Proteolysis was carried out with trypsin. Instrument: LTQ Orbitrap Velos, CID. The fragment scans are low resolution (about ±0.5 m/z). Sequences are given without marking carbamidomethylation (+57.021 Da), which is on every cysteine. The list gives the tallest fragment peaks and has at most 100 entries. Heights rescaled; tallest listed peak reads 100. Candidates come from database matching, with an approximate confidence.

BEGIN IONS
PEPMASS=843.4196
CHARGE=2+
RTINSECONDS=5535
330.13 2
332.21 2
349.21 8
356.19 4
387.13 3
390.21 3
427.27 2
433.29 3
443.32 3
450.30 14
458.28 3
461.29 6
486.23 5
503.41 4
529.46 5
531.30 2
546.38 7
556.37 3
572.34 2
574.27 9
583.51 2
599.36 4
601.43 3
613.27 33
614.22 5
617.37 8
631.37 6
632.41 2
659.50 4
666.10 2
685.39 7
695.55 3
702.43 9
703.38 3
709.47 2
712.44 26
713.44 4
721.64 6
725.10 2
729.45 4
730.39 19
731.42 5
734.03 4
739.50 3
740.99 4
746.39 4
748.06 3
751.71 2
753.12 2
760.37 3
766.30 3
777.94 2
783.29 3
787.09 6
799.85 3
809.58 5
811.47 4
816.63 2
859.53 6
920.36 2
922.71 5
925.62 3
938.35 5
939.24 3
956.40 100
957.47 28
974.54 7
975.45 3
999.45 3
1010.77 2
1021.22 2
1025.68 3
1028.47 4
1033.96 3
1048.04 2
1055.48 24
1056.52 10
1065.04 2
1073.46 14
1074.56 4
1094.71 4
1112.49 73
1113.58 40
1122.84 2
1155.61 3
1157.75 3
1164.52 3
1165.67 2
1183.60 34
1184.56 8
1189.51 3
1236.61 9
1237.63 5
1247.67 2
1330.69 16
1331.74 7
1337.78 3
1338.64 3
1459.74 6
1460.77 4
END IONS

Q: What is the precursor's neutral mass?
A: Neutral mass: 1684.825 Da; formula: (m/z − 1.00728) × 2.

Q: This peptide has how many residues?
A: 15 residues.

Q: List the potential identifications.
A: ILEFAGVEDVYTSSR (prob. 99%)

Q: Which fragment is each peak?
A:
y8	956.40
y10	1112.49
y10 M+1	1113.58
y11	1183.60
y5	613.27
y8 M+1	957.47
y6 or b7-H2O	712.44
y9	1055.48
b7	730.39
y12	1330.69
b10	1073.46
y4	450.30
y9 M+1	1056.52
a7	702.43
b5	574.27
b11	1236.61
y3	349.21
y11 M+1	1184.56
y12 M+1	1331.74
a5	546.38
b9	974.54
y13	1459.74
b6	631.37
b8	859.53
y5 M+1	614.22
b11 M+1	1237.63
b7 M+1	731.42
b10 M+1	1074.56
b3	356.19
y13 M+1	1460.77
b4	503.41
b5-H2O	556.37
b12	1337.78
b9 M+1	975.45
y3-NH3	332.21
b6 M+1	632.41

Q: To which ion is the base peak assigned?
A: The annotation at m/z 956.40 is y8, which stands for the last 8 residues (EDVYTSSR), charge 1+.

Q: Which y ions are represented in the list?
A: y3, y4, y5, y8, y9, y10, y11, y12 and y13.